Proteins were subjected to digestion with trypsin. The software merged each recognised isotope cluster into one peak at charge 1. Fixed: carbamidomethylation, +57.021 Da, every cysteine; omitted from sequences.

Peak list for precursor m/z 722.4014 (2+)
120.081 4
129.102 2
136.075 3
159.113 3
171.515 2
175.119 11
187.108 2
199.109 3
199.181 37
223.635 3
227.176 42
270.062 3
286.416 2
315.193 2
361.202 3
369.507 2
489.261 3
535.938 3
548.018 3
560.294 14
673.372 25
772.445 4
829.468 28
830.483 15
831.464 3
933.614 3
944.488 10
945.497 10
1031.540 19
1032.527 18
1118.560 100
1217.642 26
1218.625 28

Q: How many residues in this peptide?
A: A total of 13 residues.

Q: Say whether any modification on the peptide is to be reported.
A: Nope.

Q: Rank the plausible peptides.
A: LLVSSDGVLAQWR - 0.99

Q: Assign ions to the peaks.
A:
mz,ion
159.113,int(VS-CO)
175.119,y1
187.108,int(VS)
199.181,a2
227.176,b2
361.202,y2
489.261,y3
560.294,y4
673.372,y5
772.445,y6
829.468,y7
944.488,y8
945.497,y8 iso1
1031.540,y9
1118.560,y10
1217.642,y11

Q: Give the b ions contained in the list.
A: b2.

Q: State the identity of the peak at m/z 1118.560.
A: The peak at m/z 1118.560 is y10: the last 10 residues (SSDGVLAQWR), charge 1+.